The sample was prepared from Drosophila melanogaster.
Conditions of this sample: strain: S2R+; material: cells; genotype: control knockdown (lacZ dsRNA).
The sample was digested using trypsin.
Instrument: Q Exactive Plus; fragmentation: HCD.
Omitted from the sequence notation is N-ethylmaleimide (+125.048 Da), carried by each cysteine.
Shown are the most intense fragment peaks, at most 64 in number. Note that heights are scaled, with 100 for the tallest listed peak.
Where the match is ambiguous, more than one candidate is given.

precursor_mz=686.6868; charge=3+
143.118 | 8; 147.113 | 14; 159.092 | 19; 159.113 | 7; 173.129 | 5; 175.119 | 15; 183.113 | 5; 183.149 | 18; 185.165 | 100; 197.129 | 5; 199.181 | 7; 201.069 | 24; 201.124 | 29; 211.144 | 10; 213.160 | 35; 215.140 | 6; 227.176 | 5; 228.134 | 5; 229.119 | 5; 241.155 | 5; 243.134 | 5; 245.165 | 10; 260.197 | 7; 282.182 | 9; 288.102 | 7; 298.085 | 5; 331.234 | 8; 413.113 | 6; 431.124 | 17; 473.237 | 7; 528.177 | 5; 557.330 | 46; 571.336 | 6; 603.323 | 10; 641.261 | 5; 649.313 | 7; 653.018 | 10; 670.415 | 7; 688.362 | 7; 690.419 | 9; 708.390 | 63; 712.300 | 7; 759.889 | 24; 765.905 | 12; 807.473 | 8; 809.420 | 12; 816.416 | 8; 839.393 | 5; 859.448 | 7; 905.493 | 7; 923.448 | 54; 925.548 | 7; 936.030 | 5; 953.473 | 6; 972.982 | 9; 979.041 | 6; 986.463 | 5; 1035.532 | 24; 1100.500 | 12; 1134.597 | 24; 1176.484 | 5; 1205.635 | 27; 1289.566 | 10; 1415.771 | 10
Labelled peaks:
147.113 y1
183.149 internal PI-CO
185.165 a2
211.144 internal PI
213.160 b2
260.197 y2
282.182 internal PIA
331.234 y3
413.113 internal CSD-H2O
431.124 internal CSD
528.177 internal CSDP
557.330 y5
603.323 y10^2+
670.415 y6
708.390 y12^2+
765.905 y13^2+
807.473 y7
809.420 y14^2+
923.448 y15^2+
972.982 y16^2+
1035.532 y8
1134.597 y9
1205.635 y10
1415.771 y12
Peptide: LVCSDPIAVCHIPEALK
Match probability: 99%
Modified residues: only the fixed ones
Elemental formula: C92H148N22O27S2
Theoretical neutral mass: 2057.0326 Da
Error: +2.9 ppm
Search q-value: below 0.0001
Protein's organism: Drosophila melanogaster
Observed mass: 2057.039 Da
Stretches of unproven order: P6-I7, P13-E14